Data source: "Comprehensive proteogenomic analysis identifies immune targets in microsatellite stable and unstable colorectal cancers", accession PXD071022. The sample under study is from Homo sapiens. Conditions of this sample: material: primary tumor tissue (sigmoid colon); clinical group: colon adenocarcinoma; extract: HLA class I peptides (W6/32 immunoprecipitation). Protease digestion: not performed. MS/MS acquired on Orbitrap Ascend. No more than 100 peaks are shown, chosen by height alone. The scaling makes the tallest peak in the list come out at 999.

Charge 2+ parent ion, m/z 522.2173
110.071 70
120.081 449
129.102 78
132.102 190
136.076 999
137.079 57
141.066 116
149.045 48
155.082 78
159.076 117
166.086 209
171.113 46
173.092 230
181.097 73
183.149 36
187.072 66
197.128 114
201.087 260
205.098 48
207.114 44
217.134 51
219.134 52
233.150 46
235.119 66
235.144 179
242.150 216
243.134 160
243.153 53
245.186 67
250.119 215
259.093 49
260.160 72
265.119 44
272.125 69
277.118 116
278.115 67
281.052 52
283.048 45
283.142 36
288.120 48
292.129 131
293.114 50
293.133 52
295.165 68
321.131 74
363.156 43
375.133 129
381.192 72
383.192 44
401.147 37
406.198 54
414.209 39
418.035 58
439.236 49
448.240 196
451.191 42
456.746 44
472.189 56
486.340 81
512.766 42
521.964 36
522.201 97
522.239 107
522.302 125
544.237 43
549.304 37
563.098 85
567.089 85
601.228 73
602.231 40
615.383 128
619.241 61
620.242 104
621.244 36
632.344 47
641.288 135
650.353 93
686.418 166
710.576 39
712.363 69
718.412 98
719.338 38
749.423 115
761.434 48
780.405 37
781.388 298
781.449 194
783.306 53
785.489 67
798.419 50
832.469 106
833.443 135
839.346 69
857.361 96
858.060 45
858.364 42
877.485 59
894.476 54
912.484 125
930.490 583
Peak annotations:
m/z 641.288: y5
m/z 159.076: a2
m/z 857.361: y7
m/z 110.071: imm H
m/z 839.346: b8
m/z 187.072: b2
m/z 619.241: b6-H2O
m/z 205.098: y1
m/z 544.237: y4
m/z 858.364: y7 M+1
Sequence: GEDTPHVCW
Reliability: high
Formula: C45H62N12O15S; Mass error: +2.1 ppm; Source protein: Gasdermin-D (GSDMD, P57764); Position in protein: 450-458; Protein's organism: Homo sapiens; Neutral mass: 1042.420 Da